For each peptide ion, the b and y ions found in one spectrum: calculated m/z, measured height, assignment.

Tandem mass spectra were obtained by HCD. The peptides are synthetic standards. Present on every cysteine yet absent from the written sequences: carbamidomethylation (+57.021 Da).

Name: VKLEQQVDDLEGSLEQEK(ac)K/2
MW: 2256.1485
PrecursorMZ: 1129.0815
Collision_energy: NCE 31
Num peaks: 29
147.113 15 y1+
228.171 30 b2+
317.218 100 y2+
341.255 26 b3+
446.261 31 y3+
470.297 15 b4+
574.320 44 y4+
598.356 19 b5+
703.362 50 y5+
726.414 27 b6+
816.446 29 y6+
825.483 28 b7+
903.478 22 y7+
940.510 27 b8+
960.500 98 y8+
1055.537 36 b9+
1079.547 22 y18++
1089.542 47 y9+
1168.621 13 b10+
1202.626 53 y10+
1297.663 28 b11+
1317.653 40 y11+
1432.680 72 y12+
1441.717 11 b13+
1531.749 45 y13+
1659.807 11 y14+
1683.844 6 b15+
1787.866 5 y15+
1916.908 5 y16+

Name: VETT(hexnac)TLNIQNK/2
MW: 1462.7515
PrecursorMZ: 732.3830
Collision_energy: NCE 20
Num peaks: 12
147.113 11 y1+
229.118 100 b2+
261.156 31 y2+
330.166 24 b3+
389.214 41 y3+
502.298 16 y4+
616.341 52 y5+
618.328 17 y9++
729.425 41 y6+
830.473 21 y7+
1134.600 7 y8+
1235.648 22 y9+

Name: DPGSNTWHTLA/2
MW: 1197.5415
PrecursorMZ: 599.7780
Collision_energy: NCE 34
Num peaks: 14
203.139 33 y2+
213.087 100 b2+
270.108 52 b3+
357.140 25 b4+
448.188 42 b8++
498.712 25 b9++
542.265 10 y10++
627.325 12 y5+
728.373 7 y6+
758.310 13 b7+
842.416 20 y7+
895.369 8 b8+
929.448 18 y8+
986.469 37 y9+

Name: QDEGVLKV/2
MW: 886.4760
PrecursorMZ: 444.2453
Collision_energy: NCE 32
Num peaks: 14
118.086 19 y1+
244.093 12 b2+
246.181 100 y2+
359.265 45 y3+
373.135 3 b3+
385.706 21 b7++
430.157 6 b4+
458.334 7 y4+
515.355 33 y5+
529.225 6 b5+
642.309 2 b6+
644.398 14 y6+
759.425 10 y7+
770.404 3 b7+

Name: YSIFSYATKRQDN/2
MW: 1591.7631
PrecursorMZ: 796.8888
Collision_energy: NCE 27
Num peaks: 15
251.103 36 b2+
364.187 27 b3+
532.247 27 y4+
541.765 27 y9++
615.299 91 y10++
660.342 18 y5+
671.841 82 y11++
715.357 55 y12++
730.862 73 b12++
761.390 45 y6+
832.427 73 y7+
995.490 45 y8+
1082.522 100 y9+
1229.591 73 y10+
1342.675 9 y11+

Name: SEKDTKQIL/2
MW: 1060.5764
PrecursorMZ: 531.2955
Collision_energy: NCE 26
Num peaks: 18
132.102 9 y1+
217.082 26 b2+
245.186 24 y2+
345.177 5 b3+
373.245 5 y3+
409.206 20 b7++
423.258 51 y7++
460.204 12 b4+
465.748 100 b8++
487.779 6 y8++
501.340 2 y4+
561.251 11 b5+
602.387 10 y5+
689.346 30 b6+
717.414 22 y6+
817.405 31 b7+
845.509 22 y7+
930.489 9 b8+

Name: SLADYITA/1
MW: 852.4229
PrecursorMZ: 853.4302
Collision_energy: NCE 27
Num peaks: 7
191.103 8 y2+
201.123 24 b2+
272.160 11 b3+
387.187 57 b4+
550.251 100 b5+
663.335 48 b6+
764.383 31 b7+

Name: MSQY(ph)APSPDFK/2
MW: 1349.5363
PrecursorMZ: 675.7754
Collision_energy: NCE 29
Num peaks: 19
147.113 10 y1+
219.080 11 b2+
294.181 37 y2+
347.138 6 b3+
409.208 2 y3+
506.261 57 y4+
566.739 24 y9++
590.168 20 b4+
593.293 13 y5+
610.255 21 y10++
661.205 16 b5+
690.346 100 y6+
758.258 1 b6+
761.383 53 y7+
845.290 2 b7+
1004.412 83 y8+
1057.370 1 b9+
1132.471 9 y9+
1219.503 22 y10+

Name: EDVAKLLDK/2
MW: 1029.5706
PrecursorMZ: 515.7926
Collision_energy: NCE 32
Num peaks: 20
147.113 82 y1+
245.077 89 b2+
262.140 79 y2+
308.705 5 y5++
344.145 24 b3+
344.224 14 y6++
375.224 43 y3+
393.758 57 y7++
415.182 8 b4+
442.740 6 b8++
451.271 36 y8++
488.308 61 y4+
543.277 6 b5+
616.403 59 y5+
656.361 15 b6+
687.440 100 y6+
769.445 9 b7+
786.508 37 y7+
884.472 18 b8+
901.535 12 y8+